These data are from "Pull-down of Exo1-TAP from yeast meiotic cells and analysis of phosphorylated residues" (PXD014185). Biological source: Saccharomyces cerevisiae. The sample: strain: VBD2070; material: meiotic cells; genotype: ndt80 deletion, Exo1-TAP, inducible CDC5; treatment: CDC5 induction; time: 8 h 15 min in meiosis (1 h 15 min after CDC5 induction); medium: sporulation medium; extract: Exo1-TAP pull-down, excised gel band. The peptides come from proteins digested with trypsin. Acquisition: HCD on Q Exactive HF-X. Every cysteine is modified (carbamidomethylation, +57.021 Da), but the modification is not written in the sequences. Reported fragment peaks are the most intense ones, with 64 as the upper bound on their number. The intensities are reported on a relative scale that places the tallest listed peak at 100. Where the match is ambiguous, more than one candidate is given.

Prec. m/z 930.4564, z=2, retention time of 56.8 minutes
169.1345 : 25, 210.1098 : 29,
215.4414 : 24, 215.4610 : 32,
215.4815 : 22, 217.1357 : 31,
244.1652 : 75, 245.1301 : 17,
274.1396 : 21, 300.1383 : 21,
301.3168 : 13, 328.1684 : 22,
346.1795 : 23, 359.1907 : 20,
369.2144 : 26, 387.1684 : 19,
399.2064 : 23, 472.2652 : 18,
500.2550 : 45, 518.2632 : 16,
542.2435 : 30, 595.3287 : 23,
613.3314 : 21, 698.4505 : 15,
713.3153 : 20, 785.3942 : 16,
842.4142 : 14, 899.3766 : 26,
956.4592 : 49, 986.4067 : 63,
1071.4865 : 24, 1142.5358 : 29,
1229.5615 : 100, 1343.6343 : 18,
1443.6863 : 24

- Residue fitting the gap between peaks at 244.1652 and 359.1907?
  That is a gap of 115.0255, so it matches aspartate (D) (residue mass 115.0269).

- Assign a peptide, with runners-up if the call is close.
  * LMTATISADGGGPSEIDPK, probability 0.99

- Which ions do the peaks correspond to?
  244.1652 (y2); 359.1907 (y3); 472.2652 (y4); 785.3942 (y7); 842.4142 (y8); 956.4592 (y10); 1071.4865 (y11); 1142.5358 (y12); 1229.5615 (y13); 1443.6863 (y15); 245.1301 (b2); 346.1795 (b3); 518.2632 (b5); 328.1684 (b3-18); 399.2064 (b4-18); 500.2550 (b5-18); 613.3314 (b6-18); 217.1357 (a2); 274.1396 (int. TAT); 542.2435 (int. PSEID)

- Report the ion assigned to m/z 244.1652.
  m/z 244.1652 is labelled y2, which refers to the last 2 residues (PK), charge 1+.

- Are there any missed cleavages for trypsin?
  None present.

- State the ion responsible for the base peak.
  The ion y13 gives the peak at m/z 1229.5615; it corresponds to the last 13 residues (SADGGGPSEIDPK), charge 1+.

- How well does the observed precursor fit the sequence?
  The deviation from the calculated m/z of 930.4564 is 0.0 ppm.